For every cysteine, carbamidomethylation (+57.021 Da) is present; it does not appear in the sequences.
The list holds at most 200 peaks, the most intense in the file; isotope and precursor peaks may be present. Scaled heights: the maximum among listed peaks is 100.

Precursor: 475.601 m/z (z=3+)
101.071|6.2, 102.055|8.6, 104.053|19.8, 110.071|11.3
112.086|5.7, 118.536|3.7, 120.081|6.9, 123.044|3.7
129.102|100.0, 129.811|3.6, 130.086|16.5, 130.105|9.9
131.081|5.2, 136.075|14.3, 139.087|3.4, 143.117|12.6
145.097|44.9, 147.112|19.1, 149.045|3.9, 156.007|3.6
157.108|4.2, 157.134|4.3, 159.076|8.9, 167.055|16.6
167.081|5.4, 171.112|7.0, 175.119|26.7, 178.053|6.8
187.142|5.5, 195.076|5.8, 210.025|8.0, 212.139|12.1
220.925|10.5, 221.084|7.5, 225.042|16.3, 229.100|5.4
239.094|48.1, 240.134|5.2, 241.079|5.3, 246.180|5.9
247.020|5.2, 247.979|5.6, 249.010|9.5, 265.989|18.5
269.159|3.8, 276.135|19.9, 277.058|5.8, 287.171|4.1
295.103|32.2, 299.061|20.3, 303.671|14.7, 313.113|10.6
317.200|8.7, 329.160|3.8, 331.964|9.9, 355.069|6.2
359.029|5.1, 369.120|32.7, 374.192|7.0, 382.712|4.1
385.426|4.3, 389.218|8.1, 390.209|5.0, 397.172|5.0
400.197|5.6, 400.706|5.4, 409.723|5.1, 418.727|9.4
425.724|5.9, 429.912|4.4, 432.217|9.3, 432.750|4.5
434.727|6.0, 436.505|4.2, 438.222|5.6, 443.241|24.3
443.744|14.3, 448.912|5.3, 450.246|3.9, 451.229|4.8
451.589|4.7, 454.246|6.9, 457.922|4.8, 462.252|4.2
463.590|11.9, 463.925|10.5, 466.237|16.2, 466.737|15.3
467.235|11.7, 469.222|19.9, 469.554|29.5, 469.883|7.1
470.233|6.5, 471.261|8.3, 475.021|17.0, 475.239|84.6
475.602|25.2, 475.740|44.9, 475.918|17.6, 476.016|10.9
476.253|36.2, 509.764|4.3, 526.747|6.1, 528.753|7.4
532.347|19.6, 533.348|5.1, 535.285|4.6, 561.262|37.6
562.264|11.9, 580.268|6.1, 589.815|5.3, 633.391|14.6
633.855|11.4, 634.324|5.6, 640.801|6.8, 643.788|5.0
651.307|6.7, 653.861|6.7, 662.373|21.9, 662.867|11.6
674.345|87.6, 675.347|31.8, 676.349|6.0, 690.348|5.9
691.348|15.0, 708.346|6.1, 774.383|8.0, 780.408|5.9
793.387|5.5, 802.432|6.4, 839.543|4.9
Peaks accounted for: 129.102 y1-H2O, 475.602 p 3+, 662.373 y13 2+, 532.347 y5, 147.112 y1, 130.086 y1-NH3, 691.348 b7, 633.391 y6, 136.075 Imm-Y, 633.855 y12 2+, 130.105 y1-H2O 13C, 159.076 b2, 317.200 y6 2+, 471.261 b5, 774.383 b8-H2O, 653.861 y13-NH3 2+, 246.180 y2, 112.086 Imm-R-NH3, 634.324 b6, 438.222 b9-H2O 2+, 131.081 a2, 533.348 y5 13C
Matches:
- TGGRVYGTTGTKVK (99%)
Formula: C61H105N19O20
Explained intensity: 21%
Bond coverage: 9 of 13
Observed mass: 1423.781 Da

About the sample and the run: Organisms in this study: Homo sapiens and Mus musculus. Proteolysis: trypsin. MS/MS acquired on Q Exactive.